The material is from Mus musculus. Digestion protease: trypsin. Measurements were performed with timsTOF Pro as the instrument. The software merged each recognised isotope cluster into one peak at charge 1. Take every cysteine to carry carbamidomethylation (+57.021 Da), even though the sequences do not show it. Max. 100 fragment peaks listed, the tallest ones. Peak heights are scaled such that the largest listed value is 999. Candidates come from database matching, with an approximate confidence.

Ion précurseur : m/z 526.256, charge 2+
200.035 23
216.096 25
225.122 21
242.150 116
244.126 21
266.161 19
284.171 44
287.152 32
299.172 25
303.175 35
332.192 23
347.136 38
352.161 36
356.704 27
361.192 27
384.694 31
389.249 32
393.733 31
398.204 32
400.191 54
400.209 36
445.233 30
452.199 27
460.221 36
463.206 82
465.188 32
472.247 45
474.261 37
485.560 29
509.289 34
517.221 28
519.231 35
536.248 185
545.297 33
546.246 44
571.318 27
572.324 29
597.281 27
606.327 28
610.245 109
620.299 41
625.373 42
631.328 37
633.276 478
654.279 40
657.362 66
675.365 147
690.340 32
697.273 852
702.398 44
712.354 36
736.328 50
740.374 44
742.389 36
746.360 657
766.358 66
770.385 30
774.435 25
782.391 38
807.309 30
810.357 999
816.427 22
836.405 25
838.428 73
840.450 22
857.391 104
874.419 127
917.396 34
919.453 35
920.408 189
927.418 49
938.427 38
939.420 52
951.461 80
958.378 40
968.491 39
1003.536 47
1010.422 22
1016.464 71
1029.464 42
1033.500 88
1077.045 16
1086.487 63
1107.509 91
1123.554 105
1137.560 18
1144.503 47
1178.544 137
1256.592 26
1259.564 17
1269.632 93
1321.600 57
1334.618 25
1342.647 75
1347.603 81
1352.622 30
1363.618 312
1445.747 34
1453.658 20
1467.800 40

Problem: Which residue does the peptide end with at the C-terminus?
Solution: That is arginine (R).

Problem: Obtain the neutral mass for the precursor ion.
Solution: The expression (m/z − 1.00728) × 2 evaluates to 1050.497 Da.

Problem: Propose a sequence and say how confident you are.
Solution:
1) LQISM(+15.99)CQR: near certain

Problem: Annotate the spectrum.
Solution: 303.175 [y2], 463.206 [y3], 610.245 [y4], 697.273 [y5], 810.357 [y6], 938.427 [y7], 242.150 [b2], 546.246 [y4-CH4SO], 633.276 [y5-CH4SO], 746.360 [y6-CH4SO], 874.419 [y7-CH4SO], 920.408 [y7-H2O], 225.122 [b2-NH3]

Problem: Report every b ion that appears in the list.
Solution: b2.

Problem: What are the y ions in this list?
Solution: y2, y3, y4, y5, y6 and y7.

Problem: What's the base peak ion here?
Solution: The signal at m/z 810.357 corresponds to y6, namely the last 6 residues (ISMCQR), charge 1+.

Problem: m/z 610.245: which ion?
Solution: m/z 610.245 is identified as y4, representing the last 4 residues (MCQR), charge 1+.